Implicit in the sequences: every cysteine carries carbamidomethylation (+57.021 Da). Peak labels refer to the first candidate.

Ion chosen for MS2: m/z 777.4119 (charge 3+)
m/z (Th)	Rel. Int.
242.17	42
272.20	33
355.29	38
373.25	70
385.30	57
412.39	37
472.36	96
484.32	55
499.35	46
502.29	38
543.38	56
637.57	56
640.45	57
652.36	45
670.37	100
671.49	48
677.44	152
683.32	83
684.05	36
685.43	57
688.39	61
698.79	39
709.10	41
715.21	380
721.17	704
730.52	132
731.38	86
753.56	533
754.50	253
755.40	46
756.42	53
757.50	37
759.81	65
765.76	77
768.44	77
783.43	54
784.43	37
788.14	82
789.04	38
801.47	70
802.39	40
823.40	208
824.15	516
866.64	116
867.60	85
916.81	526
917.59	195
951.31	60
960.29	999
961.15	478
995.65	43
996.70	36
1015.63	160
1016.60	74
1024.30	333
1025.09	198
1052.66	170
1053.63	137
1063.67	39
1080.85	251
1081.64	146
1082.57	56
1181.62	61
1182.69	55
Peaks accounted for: {"373.25": "y3 +PEK", "472.36": "y4 +V", "543.38": "y5 +A", "272.20": "y5(2+)", "640.45": "y6 +P", "768.44": "y7 +K", "637.57": "y11(2+)", "730.52": "y13(2+) +GE", "788.14": "y14(2+) +D", "823.40": "y15(2+) +A", "916.81": "y16(2+) +W", "960.29": "y17(2+) +S", "1024.30": "y18(2+) +Q", "683.32": "y18(3+)", "1080.85": "y19(2+) +L", "412.39": "b4", "499.35": "b5 +S", "685.43": "b6 +W", "756.42": "b7 +A", "355.29": "y3-H2O"}
Leading candidate: AVLQSWADGEWFTAKPAVPEK (confidence 0.99)
Modifications: none; Molecular formula: C109H160N26O31; Monoisotopic mass: 2329.1743 Da; Precursor mass error: +17.0 ppm; Explained intensity: 36%; Bonds covered: 13 of 20; Precursor neutral mass: 2329.214 Da; Order not fixed by the main ion series: A1-V2, G9-E10, W11-A14, P19-K21

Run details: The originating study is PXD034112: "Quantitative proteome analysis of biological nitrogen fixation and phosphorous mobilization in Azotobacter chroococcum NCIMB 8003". The sample: organism: Azotobacter chroococcum; strain: NCIMB 8003; material: cells. Proteins were cut into peptides with trypsin. The fragmentation method was CID, and the measurements were made on Orbitrap Fusion. Fragments were measured at unit resolution, so match them within 0.5 m/z.